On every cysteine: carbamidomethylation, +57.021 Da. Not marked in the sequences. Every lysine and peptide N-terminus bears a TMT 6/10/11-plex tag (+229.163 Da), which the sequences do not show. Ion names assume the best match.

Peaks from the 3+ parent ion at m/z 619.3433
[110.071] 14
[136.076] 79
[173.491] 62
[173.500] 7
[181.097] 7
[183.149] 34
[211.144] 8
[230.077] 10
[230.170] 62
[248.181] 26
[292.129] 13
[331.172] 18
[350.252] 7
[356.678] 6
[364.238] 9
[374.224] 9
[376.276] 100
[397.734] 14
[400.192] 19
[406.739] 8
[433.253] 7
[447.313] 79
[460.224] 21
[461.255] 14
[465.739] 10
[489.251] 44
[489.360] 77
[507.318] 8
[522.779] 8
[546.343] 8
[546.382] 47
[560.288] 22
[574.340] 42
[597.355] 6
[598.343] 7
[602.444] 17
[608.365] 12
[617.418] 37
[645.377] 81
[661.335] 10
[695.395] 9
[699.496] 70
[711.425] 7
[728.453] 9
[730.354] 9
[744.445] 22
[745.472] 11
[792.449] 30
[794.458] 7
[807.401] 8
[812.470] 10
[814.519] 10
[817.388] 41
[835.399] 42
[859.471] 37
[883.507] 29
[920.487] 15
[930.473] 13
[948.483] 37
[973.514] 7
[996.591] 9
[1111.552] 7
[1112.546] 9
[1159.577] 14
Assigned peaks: y1 376.276, y2 447.313, Imm-Y 136.076, whole tag 230.170, y3 546.382, b3 489.251, b7 835.399, b7-H2O 817.388, b8 948.483, y4 617.418, b4 560.288, a8 920.487, a3 461.255, b8-H2O 930.473, internal YQ 292.129, y5 745.472, b5 661.335, b2 374.224, b6-H2O 730.354, b9 iso1 1112.546, y5-NH3 728.453, a7 807.401, y9²⁺ 598.343, b9 1111.552
Proposed peptide: GSN[+0.9840]ATSSLYQAVAK
Confidence: 0.99
Modified residues: deamidation on N3; Chemical formula: C75[13C]8H136N18[15N]2O27; Precursor mass error: -0.7 ppm; Explained intensity: 47%; Bonds covered: 11 of 13; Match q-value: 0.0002

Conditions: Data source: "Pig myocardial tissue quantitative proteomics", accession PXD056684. The sample was prepared from Sus scrofa domesticus. Recorded for this sample: strain: Large White; material: myocardial tissue. The digesting enzyme was trypsin. Peptides were fragmented with HCD and the spectra were recorded on Orbitrap Fusion.